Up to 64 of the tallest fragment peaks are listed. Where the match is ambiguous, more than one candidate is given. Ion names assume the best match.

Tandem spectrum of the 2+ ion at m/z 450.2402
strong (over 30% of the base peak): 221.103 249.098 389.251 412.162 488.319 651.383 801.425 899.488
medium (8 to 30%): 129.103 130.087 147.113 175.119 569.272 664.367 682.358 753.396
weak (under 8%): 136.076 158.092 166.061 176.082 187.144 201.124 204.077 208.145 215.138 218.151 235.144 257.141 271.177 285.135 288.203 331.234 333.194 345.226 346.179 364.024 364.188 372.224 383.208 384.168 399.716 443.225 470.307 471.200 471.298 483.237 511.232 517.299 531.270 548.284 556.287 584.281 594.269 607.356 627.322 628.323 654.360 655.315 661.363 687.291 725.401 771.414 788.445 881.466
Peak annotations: imm. Y (136.076), y1-NH3 (158.092), y1 (175.119), int. TI-CO (187.144), int. VT (201.124), int. TI (215.138), a2 (221.103), b2 (249.098), y2-NH3 (271.177), y2 (288.203), int. YVT-H2O (346.179), int. YVT (364.188), y3-NH3 (372.224), a3 (384.168), y3 (389.251), b3 (412.162), y4-H2O (470.307), y4-NH3 (471.298), a4 (483.237), y4 (488.319), b4 (511.232), b5-H2O (594.269), y5 (651.383), y6-NH3 (771.414), y6 (788.445)
Candidate: [Gln->pyro-Glu]-QHYVTIR
Match confidence: 0.99
Mods: cyclisation to pyroglutamate on the N-terminus | Chemical formula: C41H62N12O11 | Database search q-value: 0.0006 | Taxon: Trichoplusia ni | Observed mass: 898.466 Da

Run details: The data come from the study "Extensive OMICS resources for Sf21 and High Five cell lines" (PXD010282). Organisms in this study: Spodoptera frugiperda and Trichoplusia ni. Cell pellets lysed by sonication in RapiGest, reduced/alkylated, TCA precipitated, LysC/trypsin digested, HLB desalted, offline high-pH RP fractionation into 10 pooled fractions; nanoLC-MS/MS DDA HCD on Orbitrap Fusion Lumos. Recorded for this sample: strain: High Five; material: cells; extract: tryptic peptides, high pH reversed-phase prefractionated; method: MaxQuant Andromeda peak list, HCD FTMS. The proteins were cleaved with trypsin. Processing: isotope clusters collapsed and converted to charge 1; other peaks left as measured.